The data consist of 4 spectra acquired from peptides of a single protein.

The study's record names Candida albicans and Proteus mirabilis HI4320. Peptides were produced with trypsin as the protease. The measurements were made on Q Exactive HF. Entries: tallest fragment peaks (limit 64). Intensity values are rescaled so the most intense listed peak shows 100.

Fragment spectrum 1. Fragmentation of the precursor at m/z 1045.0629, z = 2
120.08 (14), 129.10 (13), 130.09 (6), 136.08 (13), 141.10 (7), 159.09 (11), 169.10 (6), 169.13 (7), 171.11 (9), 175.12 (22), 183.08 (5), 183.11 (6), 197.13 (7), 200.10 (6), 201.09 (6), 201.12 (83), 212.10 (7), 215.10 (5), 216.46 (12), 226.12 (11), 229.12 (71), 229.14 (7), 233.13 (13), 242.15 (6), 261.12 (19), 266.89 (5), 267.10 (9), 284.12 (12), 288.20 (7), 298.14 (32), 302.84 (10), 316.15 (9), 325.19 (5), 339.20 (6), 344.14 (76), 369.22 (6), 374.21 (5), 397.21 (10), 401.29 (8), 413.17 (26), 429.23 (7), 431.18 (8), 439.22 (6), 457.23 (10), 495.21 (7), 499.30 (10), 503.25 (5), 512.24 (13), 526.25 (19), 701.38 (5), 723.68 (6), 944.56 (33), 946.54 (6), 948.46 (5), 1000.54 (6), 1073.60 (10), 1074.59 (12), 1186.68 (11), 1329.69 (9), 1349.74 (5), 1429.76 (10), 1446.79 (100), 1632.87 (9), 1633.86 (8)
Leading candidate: DIDISVPYLEGTAQSVLLR (very strong)
Fragment matches:
| m/z | ion |
|---|---|
| 136.08 | imm Y |
| 169.13 | internal VP-CO |
| 175.12 | y(1) |
| 197.13 | internal VP |
| 200.10 | internal AQ |
| 201.12 | a(2) |
| 229.12 | b(2) |
| 233.13 | internal PY-CO |
| 261.12 | internal PY |
| 288.20 | y(2) |
| 316.15 | a(3) |
| 344.14 | b(3) |
| 374.21 | internal PYL |
| 401.29 | y(3) |
| 429.23 | a(4) |
| 439.22 | b(4)-H2O |
| 457.23 | b(4) |
| 503.25 | internal PYLE |
| 526.25 | b(5)-H2O |
| 944.56 | y(9) |
| 1073.60 | y(10) |
| 1186.68 | y(11) |
| 1349.74 | y(12) |
| 1429.76 | y(13)-NH3 |
| 1446.79 | y(13) |
| 1632.87 | y(15) |

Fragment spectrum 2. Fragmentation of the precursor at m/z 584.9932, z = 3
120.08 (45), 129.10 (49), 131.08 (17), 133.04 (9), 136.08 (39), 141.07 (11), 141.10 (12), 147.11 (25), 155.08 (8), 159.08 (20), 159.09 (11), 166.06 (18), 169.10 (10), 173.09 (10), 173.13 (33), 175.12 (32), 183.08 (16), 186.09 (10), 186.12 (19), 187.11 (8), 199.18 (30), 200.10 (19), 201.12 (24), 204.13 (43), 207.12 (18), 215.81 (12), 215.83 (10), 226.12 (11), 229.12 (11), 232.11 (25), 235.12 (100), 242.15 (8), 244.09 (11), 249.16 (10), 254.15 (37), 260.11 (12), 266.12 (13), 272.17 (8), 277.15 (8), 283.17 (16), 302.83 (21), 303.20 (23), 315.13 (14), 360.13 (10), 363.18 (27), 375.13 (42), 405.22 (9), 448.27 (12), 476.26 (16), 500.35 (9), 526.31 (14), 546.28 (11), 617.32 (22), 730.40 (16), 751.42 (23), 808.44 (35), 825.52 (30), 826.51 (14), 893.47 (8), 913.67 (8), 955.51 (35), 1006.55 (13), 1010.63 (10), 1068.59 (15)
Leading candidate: ASLIPHQLYIANEVGK (very strong)
Fragment matches:
| m/z | ion |
|---|---|
| 129.10 | y(1)-H2O |
| 131.08 | a(2) |
| 136.08 | imm Y |
| 141.07 | b(2)-H2O |
| 147.11 | y(1) |
| 159.08 | b(2) |
| 186.12 | y(2)-H2O |
| 187.11 | y(2)-NH3 |
| 204.13 | y(2) |
| 254.15 | b(3)-H2O |
| 303.20 | y(3) |
| 315.13 | internal ANE |
| 363.18 | internal PHQ |
| 476.26 | internal IPHQ |
| 546.28 | y(5) |
| 617.32 | y(6) |
| 730.40 | y(7) |
| 893.47 | y(8) |
| 1006.55 | y(9) |
Probably co-isolated: AQC[Carbamidomethyl]VDIIFGPQTLHR (3+, m/z 585.64): y(1) 175.12, b(2) 200.10, b(3) 360.13, y(4) 526.31, y(6) 751.42, y(7) 808.44, y(8) 955.51, y(9) 1068.59

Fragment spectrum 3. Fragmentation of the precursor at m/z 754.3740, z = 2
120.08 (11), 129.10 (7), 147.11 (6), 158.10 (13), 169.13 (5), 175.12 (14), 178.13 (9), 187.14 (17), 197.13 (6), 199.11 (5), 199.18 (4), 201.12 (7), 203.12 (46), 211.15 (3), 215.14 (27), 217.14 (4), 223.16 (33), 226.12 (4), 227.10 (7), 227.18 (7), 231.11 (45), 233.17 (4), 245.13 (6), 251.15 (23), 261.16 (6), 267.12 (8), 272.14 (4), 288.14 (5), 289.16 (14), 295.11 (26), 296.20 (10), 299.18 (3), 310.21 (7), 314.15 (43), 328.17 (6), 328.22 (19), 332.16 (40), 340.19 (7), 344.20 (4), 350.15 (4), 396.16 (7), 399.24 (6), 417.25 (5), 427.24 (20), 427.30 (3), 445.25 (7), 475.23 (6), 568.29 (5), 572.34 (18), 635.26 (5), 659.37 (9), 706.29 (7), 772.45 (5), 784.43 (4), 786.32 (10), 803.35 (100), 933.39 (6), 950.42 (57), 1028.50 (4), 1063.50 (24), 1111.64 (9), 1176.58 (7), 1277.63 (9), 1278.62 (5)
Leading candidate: MVTLLFPAC[Carbamidomethyl]GENR (very strong)
Fragment matches:
| m/z | ion |
|---|---|
| 120.08 | imm F |
| 175.12 | y(1) |
| 187.14 | internal TL-CO |
| 197.13 | internal TL-H2O |
| 199.18 | internal LL-CO |
| 201.12 | internal VT |
| 203.12 | a(2) |
| 215.14 | internal TL |
| 227.18 | internal LL |
| 231.11 | b(2) |
| 233.17 | internal LF-CO |
| 261.16 | internal LF |
| 272.14 | y(2)-NH3 |
| 289.16 | y(2) |
| 310.21 | internal TLL-H2O |
| 314.15 | b(3)-H2O |
| 328.22 | internal TLL |
| 332.16 | b(3) |
| 417.25 | a(4) |
| 427.24 | b(4)-H2O |
| 445.25 | b(4) |
| 475.23 | y(4) |
| 635.26 | y(5) |
| 706.29 | y(6) |
| 786.32 | y(7)-NH3 |
| 803.35 | y(7) |
| 933.39 | y(8)-NH3 |
| 950.42 | y(8) |
| 1063.50 | y(9) |
| 1176.58 | y(10) |
| 1277.63 | y(11) |
Probably co-isolated: M[Oxidation]FTPELLSPAGSLK (2+, m/z 753.90): y(1) 147.11, b(2) 295.11, b(3) 396.16, y(6) 572.34, y(7) 659.37, y(8) 772.45, y(11) 1111.64

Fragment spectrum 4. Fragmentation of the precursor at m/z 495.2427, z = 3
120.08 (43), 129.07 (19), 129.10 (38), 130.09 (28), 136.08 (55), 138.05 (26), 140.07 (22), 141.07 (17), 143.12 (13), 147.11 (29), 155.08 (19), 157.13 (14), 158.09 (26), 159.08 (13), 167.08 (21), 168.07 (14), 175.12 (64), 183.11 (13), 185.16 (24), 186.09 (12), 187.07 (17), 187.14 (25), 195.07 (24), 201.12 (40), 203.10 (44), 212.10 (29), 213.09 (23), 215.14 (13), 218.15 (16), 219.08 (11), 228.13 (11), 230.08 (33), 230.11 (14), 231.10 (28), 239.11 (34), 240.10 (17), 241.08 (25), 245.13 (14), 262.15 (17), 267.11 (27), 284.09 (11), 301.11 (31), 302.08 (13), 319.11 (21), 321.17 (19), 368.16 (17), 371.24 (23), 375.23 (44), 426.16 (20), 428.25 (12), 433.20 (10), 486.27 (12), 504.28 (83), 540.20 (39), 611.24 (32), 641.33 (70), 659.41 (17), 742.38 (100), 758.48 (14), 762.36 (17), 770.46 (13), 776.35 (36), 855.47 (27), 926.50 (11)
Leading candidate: QEADNALTHELSR (very strong)
Fragment matches:
| m/z | ion |
|---|---|
| 158.09 | y(1)-NH3 |
| 175.12 | y(1) |
| 230.11 | a(2) |
| 240.10 | b(2)-H2O |
| 241.08 | b(2)-NH3 |
| 245.13 | y(2)-NH3 |
| 262.15 | y(2) |
| 301.11 | internal ADN |
| 321.17 | y(5) 2+ |
| 368.16 | internal THE |
| 375.23 | y(3) |
| 426.16 | b(4)-H2O |
| 486.27 | y(4)-H2O |
| 504.28 | y(4) |
| 540.20 | b(5)-H2O |
| 611.24 | b(6)-H2O |
| 641.33 | y(5) |
| 742.38 | y(6) |
| 855.47 | y(7) |
| 926.50 | y(8) |

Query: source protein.
RNA polymerase-associated protein RapA (rapA, B4F2H6, Proteus mirabilis).

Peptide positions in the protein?
MVTLLFPACGENR (29-41), ASLIPHQLYIANEVGK (151-166), DIDISVPYLEGTAQSVLLR (604-622), QEADNALTHELSR (907-919).

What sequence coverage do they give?
The protein has 967 residues and they cover 61 of them (6%).